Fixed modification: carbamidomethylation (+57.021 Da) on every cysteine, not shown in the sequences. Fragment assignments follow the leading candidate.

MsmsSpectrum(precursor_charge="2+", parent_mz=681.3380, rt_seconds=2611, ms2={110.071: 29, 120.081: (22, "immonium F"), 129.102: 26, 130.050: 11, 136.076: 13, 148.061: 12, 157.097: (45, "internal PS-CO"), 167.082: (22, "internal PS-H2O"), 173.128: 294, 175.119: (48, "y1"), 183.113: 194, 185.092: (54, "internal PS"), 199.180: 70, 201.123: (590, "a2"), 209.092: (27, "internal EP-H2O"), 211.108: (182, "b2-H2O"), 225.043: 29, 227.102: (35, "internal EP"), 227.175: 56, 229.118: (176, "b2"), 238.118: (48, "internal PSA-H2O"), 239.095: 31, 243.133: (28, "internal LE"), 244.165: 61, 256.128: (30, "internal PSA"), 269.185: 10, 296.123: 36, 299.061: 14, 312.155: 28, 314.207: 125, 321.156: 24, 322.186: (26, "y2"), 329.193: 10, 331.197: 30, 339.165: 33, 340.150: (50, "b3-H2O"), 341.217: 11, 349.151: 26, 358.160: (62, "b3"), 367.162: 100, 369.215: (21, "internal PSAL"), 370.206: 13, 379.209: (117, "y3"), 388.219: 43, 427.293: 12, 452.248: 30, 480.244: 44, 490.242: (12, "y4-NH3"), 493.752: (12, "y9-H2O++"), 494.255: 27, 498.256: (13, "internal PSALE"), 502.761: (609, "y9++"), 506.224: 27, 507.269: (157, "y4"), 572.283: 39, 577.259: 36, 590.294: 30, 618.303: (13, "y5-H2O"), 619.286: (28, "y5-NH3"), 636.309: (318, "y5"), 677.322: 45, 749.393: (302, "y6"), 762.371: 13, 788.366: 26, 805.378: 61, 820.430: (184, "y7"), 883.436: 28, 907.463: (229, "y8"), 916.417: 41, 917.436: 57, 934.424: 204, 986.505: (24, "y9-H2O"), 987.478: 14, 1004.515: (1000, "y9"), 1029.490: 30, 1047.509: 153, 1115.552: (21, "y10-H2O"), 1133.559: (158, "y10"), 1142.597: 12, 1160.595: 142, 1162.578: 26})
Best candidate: EVEPSALEQGFR
Reliability: 0.99
Also possible: none in contention
Modified residues: none; Elemental formula: C59H92N16O21; Mass error: -0.6 ppm; Intensity explained: 66%; From protein: Haloacid dehalogenase-like hydrolase domain-containing protein 3 (HDHD3, Q9BSH5); Protein positions: 39-50; Organism: Homo sapiens; Residues whose order the peaks leave open: E1-V2

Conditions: Sample: Homo sapiens. Note that fragmentation was by HCD.